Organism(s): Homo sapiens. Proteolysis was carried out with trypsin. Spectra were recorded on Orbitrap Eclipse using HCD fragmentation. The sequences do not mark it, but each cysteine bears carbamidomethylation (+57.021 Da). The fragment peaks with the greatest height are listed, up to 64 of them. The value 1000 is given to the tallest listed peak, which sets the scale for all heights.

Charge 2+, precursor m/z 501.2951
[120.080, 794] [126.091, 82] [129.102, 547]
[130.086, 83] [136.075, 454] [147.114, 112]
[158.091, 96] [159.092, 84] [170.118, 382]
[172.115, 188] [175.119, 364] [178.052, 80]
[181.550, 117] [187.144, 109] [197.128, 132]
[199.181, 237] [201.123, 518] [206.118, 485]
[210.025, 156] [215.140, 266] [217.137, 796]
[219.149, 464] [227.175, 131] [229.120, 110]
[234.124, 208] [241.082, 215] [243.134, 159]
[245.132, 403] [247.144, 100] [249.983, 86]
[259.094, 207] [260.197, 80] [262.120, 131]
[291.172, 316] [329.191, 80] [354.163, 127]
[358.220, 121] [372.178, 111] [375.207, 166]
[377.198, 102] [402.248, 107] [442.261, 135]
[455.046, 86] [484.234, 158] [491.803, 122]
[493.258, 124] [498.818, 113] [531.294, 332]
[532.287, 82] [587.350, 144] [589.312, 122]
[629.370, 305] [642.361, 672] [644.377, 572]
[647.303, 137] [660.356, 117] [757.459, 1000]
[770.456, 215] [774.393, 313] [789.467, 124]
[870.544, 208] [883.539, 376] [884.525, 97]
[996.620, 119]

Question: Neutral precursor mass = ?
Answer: 1000.576 Da; that is (m/z − 1.00728) times 2.

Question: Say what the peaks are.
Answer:
ion	m/z
y1 +R	175.119
y3 +NL	402.248
y4 +E	531.294
y5 +I	644.377
y6 +L	757.459
y7 +L	870.544
b2 +ML	245.132
b3 +L	358.220
y1-NH3	158.091
a2	217.137

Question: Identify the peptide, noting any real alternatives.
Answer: MLLIENLR (prob. 99%)

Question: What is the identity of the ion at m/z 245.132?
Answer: At m/z 245.132 the ion is b2, which denotes the first 2 residues (ML), charge 1+.

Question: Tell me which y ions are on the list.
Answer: y1, y3, y4, y5, y6 and y7.

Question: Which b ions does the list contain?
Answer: b2 and b3.